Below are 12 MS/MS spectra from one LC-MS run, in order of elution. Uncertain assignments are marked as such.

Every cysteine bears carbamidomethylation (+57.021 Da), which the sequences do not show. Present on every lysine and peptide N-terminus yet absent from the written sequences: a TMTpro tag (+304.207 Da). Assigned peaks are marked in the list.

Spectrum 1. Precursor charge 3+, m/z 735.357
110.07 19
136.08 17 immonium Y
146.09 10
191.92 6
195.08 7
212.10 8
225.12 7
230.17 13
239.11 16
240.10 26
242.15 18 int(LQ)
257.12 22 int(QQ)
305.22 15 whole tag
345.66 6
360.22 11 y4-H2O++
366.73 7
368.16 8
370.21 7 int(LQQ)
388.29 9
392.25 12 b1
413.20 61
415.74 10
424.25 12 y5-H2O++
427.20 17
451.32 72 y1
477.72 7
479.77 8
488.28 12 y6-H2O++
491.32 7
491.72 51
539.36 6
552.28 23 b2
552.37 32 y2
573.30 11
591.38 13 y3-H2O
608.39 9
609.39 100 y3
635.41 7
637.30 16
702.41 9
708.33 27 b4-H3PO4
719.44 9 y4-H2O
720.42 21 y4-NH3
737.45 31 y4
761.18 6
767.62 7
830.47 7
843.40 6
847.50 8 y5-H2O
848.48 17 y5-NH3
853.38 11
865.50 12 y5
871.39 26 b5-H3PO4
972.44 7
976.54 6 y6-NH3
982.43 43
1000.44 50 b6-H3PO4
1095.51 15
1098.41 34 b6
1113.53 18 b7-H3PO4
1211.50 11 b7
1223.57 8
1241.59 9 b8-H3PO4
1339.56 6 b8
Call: SCSS(ph)YELQQQGTK
Conf.: 0.50
Alternatives: SCS(ph)SYELQQQGTK, probability 0.50
These differ only in where the modification sits.
Source protein: Muscarinic acetylcholine receptor M3 (Chrm3, Q9ERZ3)

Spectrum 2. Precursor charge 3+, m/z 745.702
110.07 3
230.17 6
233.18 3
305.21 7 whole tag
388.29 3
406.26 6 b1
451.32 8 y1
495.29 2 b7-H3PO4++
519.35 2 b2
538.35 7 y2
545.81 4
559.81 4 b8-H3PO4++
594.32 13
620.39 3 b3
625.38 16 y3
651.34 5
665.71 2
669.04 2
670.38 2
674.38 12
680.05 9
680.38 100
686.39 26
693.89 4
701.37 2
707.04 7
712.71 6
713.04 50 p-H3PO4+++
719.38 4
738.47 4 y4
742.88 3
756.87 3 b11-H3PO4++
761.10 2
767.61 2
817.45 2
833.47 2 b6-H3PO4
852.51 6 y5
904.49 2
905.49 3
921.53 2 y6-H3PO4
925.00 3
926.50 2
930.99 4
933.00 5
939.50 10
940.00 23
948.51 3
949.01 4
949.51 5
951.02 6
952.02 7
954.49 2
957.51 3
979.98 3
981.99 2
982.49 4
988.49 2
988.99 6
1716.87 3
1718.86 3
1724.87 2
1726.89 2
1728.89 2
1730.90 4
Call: TLTS(ph)GSRES(ph)NISSK
Conf.: 0.50
Alternatives: TLTSGS(ph)RES(ph)NISSK, probability 0.35; TLT(ph)SGSRES(ph)NISSK, probability 0.15
These differ only in where the modification sits.
Source protein: BTB/POZ domain-containing protein KCTD16 (Kctd16, Q5DTY9)

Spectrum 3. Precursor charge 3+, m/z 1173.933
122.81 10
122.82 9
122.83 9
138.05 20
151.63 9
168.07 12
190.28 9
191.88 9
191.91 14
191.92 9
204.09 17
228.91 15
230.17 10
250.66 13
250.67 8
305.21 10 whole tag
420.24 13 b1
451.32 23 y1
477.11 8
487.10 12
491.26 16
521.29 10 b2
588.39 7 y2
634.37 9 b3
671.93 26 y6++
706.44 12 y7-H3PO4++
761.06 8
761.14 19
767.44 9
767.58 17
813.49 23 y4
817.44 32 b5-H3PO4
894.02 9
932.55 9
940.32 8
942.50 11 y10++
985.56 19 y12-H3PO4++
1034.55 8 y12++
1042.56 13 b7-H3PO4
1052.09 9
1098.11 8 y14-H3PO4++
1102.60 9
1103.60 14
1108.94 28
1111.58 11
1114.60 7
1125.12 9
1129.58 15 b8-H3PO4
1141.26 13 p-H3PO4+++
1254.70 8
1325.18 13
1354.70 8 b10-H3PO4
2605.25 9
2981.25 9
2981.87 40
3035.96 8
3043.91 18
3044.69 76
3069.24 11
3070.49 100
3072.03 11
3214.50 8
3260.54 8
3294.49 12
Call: DTLS(ph)NPQSPQPSPYNS(ph)PKPQHK
Conf.: 0.65
Alternatives: DTLSNPQS(ph)PQPSPYNS(ph)PKPQHK, probability 0.25
These differ only in where the modification sits.
Source protein: E3 ubiquitin-protein ligase NEDD4-like (Nedd4l, Q8CFI0)

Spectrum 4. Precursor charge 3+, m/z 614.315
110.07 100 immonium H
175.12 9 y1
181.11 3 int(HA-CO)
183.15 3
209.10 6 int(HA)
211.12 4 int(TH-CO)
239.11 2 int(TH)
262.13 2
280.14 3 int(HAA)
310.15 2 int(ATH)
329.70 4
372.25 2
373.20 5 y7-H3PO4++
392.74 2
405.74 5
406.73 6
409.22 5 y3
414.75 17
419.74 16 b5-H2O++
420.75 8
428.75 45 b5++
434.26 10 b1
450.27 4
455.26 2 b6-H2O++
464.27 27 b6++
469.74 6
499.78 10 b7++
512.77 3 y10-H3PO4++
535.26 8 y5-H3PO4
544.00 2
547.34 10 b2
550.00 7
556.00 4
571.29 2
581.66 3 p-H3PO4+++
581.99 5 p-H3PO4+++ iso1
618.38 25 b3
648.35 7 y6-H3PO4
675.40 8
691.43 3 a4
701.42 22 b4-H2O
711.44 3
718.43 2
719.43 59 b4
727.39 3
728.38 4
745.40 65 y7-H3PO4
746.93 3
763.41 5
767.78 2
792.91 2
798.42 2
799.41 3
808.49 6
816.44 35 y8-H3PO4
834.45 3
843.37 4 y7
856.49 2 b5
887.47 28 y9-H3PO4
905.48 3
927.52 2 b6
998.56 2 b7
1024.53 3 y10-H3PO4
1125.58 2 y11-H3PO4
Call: ELATHAAPLGS(ph)YAR
Conf.: 0.99
Alternatives: nothing close
PTMs: phosphorylation on S11
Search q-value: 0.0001
Source protein: Apical junction component 1 homolog (Ajm1, A2AJA9)

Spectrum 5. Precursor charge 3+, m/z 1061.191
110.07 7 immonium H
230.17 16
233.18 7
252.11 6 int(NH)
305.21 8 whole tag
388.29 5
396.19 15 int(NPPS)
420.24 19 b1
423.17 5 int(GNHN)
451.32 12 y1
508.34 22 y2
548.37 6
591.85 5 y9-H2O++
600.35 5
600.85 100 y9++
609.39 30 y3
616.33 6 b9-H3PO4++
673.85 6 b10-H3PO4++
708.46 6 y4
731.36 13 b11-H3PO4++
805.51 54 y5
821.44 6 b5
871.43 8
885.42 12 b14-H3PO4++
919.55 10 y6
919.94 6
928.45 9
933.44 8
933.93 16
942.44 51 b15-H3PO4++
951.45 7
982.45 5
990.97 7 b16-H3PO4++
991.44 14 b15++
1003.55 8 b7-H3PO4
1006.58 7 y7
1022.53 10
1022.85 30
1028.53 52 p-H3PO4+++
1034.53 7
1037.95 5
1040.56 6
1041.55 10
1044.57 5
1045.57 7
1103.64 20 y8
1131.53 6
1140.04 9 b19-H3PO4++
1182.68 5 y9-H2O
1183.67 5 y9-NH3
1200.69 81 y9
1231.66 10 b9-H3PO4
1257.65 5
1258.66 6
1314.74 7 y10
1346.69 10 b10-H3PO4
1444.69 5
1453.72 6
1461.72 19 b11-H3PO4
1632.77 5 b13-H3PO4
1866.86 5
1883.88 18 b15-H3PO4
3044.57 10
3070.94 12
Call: DGSTRLS(ph)LDDDGNHNPPSNPVTGK
Conf.: 0.90
Alternatives: DGS(ph)TRLSLDDDGNHNPPSNPVTGK, probability 0.05
These differ only in where the modification sits.
PTMs: phosphorylation on S7
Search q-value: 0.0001
Source protein: Bridge-like lipid transfer protein family member 3B (Bltp3b, A2RSJ4)

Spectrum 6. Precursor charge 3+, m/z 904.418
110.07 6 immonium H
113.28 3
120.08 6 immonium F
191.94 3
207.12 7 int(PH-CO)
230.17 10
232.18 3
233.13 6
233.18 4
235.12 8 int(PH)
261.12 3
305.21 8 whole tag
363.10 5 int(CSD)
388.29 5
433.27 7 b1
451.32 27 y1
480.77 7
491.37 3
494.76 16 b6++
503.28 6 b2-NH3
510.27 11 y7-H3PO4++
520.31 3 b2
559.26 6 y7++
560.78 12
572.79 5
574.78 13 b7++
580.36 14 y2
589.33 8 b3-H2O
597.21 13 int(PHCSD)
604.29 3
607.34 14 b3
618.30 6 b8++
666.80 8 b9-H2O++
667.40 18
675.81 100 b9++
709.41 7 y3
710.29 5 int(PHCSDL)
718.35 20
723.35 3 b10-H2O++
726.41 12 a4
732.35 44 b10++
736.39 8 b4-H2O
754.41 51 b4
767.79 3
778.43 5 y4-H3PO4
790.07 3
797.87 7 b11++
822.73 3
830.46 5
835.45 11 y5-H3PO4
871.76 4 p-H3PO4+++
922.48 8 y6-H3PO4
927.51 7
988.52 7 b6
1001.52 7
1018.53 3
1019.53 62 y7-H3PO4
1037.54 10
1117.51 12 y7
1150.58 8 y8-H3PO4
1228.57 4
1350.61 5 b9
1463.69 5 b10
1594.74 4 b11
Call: QSSFPHCSDLMPSGS(ph)EEK
Conf.: 0.90
Alternatives: QSSFPHCSDLMPS(ph)GSEEK, probability 0.05
These differ only in where the modification sits.
PTMs: phosphorylation on S15
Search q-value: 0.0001
Source protein: Potassium voltage-gated channel subfamily A member 4 (Kcna4, Q61423)

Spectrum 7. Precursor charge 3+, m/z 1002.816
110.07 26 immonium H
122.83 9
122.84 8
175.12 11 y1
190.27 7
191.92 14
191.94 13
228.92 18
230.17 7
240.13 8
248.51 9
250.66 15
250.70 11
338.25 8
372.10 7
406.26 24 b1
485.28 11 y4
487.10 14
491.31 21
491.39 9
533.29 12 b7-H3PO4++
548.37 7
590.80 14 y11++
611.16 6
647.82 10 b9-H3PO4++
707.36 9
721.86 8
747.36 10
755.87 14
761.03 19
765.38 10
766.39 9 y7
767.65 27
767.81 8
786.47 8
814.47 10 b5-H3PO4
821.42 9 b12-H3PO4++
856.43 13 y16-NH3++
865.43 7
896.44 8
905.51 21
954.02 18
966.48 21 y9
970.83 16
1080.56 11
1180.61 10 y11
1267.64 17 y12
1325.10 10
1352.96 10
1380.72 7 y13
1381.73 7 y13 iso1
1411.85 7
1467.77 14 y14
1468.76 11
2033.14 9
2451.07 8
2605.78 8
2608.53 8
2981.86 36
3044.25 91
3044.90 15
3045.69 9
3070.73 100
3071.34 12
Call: TPS(ph)ELHNDNFSLSTIAEGSHPNVR
Conf.: 0.95
Alternatives: nothing close
PTMs: phosphorylation on S3
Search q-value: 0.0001
Source protein: Chondroitin sulfate proteoglycan 5 (Cspg5, Q71M36)

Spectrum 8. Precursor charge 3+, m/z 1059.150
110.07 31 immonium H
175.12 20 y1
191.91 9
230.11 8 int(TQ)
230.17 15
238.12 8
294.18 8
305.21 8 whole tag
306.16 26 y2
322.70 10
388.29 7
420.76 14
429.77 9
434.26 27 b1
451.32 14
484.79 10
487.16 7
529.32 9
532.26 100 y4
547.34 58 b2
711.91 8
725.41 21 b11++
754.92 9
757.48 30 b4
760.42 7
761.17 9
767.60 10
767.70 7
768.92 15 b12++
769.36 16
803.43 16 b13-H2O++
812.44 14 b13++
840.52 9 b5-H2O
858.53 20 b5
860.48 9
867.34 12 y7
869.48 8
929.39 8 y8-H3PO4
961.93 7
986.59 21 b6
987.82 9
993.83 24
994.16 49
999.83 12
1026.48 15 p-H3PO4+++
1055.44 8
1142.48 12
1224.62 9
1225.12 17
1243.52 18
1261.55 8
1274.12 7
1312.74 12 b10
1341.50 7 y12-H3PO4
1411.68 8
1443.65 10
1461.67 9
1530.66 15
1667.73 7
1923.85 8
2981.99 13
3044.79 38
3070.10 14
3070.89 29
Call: ELPLTQAPSAHSSITSGS(ph)CPGT(ph)PEMR
Conf.: 0.50
Alternatives: ELPLTQAPSAHSSITS(ph)GSCPGT(ph)PEMR, probability 0.35; ELPLTQAPSAHSSIT(ph)SGSCPGT(ph)PEMR, probability 0.10
These differ only in where the modification sits.
Source protein: Protein TANC2 (Tanc2, A2A690)

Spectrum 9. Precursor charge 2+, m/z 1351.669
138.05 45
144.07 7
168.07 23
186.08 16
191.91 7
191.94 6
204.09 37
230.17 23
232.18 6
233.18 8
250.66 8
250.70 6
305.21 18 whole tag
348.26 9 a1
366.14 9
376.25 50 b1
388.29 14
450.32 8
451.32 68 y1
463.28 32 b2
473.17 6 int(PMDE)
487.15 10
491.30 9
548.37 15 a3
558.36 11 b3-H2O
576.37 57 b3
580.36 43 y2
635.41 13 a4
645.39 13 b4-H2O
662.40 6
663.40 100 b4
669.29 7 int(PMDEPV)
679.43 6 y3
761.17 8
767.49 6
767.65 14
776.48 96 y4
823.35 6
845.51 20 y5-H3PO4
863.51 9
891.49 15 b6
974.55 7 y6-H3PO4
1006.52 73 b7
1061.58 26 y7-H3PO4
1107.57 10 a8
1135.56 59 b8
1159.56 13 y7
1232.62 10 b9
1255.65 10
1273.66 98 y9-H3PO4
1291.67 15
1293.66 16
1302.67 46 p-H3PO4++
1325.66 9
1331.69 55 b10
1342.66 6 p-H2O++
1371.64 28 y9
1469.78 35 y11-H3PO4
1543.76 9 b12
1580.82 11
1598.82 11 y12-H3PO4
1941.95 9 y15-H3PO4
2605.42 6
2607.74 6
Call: ASLSPMDEPVPDSES(ph)PVEK
Conf.: 0.90
Alternatives: ASLSPMDEPVPDS(ph)ESPVEK, probability 0.10
These differ only in where the modification sits.
PTMs: phosphorylation on S15
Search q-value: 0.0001
Source protein: Microtubule-associated protein 1B (Map1b, P14873)

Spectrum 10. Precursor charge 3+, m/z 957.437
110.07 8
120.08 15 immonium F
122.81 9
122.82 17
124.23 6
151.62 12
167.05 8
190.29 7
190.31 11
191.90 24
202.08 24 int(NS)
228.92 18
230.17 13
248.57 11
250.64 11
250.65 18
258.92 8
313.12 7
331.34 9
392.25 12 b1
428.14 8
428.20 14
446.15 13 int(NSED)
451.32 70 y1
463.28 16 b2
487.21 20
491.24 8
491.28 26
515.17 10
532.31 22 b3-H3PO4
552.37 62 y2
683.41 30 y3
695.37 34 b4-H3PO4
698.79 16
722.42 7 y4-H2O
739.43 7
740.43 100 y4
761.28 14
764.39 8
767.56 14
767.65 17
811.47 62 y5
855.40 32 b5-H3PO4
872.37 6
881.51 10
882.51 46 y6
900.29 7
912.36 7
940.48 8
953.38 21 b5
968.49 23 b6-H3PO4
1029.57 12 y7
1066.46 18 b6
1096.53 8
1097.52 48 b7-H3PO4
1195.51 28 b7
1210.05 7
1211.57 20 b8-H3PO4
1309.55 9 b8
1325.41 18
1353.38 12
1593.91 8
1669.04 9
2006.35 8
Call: SAS(ph)YCLENSEDNSFAAGMTK
Conf.: 0.99
Alternatives: nothing close
PTMs: phosphorylation on S3
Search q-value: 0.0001
Source protein: GRB2-associated and regulator of MAPK protein (Garem1, Q3UFT3)

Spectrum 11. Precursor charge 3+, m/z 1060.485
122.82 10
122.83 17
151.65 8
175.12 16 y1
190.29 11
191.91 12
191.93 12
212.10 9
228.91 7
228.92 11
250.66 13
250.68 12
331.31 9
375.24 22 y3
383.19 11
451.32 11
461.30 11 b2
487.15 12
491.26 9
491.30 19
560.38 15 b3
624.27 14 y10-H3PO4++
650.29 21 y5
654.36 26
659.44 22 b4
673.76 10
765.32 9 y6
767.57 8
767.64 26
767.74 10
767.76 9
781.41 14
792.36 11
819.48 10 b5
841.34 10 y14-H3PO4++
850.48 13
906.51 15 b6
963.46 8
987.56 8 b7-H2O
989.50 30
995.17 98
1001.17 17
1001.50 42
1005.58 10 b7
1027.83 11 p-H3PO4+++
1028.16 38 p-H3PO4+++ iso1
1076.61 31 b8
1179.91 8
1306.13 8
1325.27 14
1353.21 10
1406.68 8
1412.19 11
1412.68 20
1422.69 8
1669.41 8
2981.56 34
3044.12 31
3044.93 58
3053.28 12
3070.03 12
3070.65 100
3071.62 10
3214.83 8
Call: GVVVCSVAPNLPAVS(ph)PCRS(ph)DCDSIR
Conf.: 0.99
Alternatives: nothing close
PTMs: phosphorylation on S15 and phosphorylation on S19
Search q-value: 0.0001
Source protein: Protocadherin Fat 3 (Fat3, Q8BNA6)

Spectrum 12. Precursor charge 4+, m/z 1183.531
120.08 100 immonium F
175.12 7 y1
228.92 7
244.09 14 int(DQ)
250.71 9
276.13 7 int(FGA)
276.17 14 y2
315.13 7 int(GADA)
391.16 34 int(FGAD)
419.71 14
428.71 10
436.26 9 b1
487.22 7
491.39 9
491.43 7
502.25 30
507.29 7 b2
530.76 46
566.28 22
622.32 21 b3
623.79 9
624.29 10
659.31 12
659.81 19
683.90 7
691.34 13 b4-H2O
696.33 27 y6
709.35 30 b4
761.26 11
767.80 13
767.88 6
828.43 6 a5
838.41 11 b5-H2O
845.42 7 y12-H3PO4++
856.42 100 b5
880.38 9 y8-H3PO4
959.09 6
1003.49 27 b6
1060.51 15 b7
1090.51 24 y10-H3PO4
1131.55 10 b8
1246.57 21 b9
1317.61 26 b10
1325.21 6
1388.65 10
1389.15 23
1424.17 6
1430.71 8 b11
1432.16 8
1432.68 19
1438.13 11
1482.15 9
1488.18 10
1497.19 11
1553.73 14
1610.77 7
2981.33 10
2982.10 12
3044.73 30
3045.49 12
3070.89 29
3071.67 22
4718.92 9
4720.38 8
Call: MADSFFGADAILESPDDFSQHDQDKS(ph)PLS(ph)DSGFETR
Conf.: 0.85
Alternatives: something unlisted, probability 0.15
PTMs: phosphorylation on S26 and phosphorylation on S29
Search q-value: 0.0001
Source protein: 480-kDa ankyrinG (Ank3, W6PPR4)

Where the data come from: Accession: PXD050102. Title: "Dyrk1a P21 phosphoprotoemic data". The analysed material came from Mus musculus. Whole brains snap-frozen, trypsin-digested, fractionated by solid-phase extraction; phosphopeptides enriched by site-specific antibody immunoaffinity (protein A beads); LC-MS/MS on Orbitrap Fusion. Conditions of this sample: material: whole brain; time: postnatal day 21; extract: phosphopeptide immunoaffinity enrichment. Proteolysis: trypsin. Run on Orbitrap Fusion, fragmented with HCD.